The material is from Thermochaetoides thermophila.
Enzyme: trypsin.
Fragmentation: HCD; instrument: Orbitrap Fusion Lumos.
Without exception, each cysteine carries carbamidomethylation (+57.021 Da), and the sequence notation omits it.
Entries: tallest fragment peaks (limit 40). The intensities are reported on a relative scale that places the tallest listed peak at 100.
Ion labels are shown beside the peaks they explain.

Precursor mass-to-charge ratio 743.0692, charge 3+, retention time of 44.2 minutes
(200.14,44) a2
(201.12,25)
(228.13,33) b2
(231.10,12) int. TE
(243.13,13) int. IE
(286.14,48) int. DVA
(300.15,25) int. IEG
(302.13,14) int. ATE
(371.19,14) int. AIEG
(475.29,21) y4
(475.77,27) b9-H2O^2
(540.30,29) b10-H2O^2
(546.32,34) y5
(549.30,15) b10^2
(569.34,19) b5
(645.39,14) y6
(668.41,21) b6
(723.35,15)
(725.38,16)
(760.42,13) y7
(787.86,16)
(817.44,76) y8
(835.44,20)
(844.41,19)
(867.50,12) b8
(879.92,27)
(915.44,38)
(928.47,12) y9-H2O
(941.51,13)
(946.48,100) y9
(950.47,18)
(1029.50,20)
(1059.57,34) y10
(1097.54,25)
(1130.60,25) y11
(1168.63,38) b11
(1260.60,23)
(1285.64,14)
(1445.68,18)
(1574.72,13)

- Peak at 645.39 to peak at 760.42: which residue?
  The residue matching the gap of 115.03 is aspartate (D), residue mass 115.03.

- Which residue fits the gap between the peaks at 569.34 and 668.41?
  Subtraction gives 99.07, which matches the residue mass of valine (V) (99.07).

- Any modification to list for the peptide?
  None to report.

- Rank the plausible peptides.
  NINKVVQATEAIEGDVATNLK
P(correct): 99%

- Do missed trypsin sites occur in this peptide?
  Yes: after K4 (1 in all).